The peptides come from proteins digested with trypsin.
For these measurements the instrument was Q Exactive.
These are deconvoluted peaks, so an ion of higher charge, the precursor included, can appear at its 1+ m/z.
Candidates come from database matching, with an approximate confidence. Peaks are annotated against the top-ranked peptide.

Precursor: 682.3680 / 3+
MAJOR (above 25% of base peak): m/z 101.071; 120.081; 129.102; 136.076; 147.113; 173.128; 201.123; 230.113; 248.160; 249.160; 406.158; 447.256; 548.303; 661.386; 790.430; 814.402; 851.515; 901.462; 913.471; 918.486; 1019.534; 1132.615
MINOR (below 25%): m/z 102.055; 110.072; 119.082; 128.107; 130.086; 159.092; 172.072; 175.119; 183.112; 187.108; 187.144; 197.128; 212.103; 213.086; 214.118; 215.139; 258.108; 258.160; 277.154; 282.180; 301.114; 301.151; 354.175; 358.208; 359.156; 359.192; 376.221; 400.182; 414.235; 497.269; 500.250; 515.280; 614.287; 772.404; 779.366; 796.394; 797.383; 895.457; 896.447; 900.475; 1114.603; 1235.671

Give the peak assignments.
147.11 (y1) | 248.16 (y2) | 376.22 (y3) | 447.26 (y4) | 548.30 (y5) | 661.39 (y6) | 790.43 (y7) | 918.49 (y8) | 1019.53 (y9) | 1132.62 (y10) | 201.12 (b2) | 414.24 (b4) | 515.28 (b5) | 814.40 (b8) | 913.47 (b9) | 129.10 (y1-18) | 130.09 (y1-17) | 358.21 (y3-18) | 359.19 (y3-17) | 900.48 (y8-18) | 901.46 (y8-17) | 1114.60 (y10-18) | 183.11 (b2-18) | 282.18 (b3-18) | 497.27 (b5-18) | 796.39 (b8-18) | 797.38 (b8-17) | 895.46 (b9-18) | 896.45 (b9-17) | 173.13 (a2) | 172.07 (internal-GN) | 187.14 (internal-LT-28) | 197.13 (internal-LT-18) | 212.10 (internal-TQ-18) | 214.12 (internal-VN) | 215.14 (internal-LT) | 230.11 (internal-TQ) | 258.11 (internal-QE) | 301.15 (internal-TAQ) | 359.16 (internal-TQE) | 101.07 (imm. Q) | 102.06 (imm. E)

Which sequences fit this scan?
VTVNTQGNVLTQEITAQTK (confident)

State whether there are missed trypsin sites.
None.

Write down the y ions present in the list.
y1, y2, y3, y4, y5, y6, y7, y8, y9 and y10.

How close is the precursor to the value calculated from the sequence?
The theoretical value, m/z 682.3673, yields a relative error of +1.0 ppm.